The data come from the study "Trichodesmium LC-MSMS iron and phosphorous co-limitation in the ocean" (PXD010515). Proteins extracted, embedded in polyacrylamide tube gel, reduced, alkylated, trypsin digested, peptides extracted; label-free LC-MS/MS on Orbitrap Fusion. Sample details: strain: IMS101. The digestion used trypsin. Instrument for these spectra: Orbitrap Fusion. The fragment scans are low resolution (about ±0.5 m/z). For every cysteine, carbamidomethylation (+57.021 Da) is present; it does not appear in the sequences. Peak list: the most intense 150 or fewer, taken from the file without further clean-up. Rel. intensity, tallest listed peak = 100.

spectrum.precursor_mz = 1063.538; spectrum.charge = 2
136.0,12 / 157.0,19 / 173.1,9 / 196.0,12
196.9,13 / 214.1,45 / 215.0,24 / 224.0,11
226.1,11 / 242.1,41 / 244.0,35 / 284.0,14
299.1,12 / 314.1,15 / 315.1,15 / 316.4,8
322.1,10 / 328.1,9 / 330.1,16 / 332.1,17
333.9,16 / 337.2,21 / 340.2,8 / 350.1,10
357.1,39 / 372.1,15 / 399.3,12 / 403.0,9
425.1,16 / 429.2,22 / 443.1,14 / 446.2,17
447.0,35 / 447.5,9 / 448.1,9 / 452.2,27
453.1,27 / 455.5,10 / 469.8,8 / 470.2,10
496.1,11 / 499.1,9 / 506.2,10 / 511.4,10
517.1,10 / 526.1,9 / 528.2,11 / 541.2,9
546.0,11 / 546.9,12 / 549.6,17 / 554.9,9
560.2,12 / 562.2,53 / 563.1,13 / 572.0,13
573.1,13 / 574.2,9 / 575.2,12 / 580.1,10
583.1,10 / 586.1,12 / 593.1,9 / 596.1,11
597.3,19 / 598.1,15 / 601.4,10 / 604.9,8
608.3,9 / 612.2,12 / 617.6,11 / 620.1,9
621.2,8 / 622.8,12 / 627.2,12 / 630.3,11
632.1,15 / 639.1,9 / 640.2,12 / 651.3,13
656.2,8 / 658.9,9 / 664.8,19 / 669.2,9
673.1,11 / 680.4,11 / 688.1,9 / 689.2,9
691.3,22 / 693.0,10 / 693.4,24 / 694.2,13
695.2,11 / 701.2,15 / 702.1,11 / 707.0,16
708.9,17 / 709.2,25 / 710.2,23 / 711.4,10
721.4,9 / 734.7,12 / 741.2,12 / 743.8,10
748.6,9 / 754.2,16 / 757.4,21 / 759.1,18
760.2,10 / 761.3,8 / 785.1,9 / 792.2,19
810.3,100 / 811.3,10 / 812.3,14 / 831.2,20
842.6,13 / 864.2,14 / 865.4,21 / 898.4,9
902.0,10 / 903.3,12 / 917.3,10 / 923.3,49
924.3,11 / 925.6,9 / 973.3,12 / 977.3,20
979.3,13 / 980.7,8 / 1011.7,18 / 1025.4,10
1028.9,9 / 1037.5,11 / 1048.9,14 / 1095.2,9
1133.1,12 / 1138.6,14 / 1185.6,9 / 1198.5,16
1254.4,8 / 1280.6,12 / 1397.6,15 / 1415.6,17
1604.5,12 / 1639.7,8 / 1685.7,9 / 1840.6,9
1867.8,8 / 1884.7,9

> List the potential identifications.
QIIDQIYDTLLTFDDQGK (confidence 99%)

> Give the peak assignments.
* 136.0 = immonium Y
* 214.1 = a2
* 224.0 = b2-18
* 242.1 = b2
* 314.1 = y3-18
* 315.1 = y3-17
* 332.1 = y3
* 337.2 = b3-18
* 447.0 = y4
* 452.2 = b4-18
* 470.2 = b4
* 562.2 = y5
* 563.1 = y5 M+1
* 580.1 = b5-18
* 693.4 = b6-18
* 709.2 = y6
* 810.3 = y7
* 811.3 = y7 M+1
* 923.3 = y8
* 924.3 = y8 M+1
* 1185.6 = b10-18
* 1415.6 = y12
* 1884.7 = y16

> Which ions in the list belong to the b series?
b2 and b4.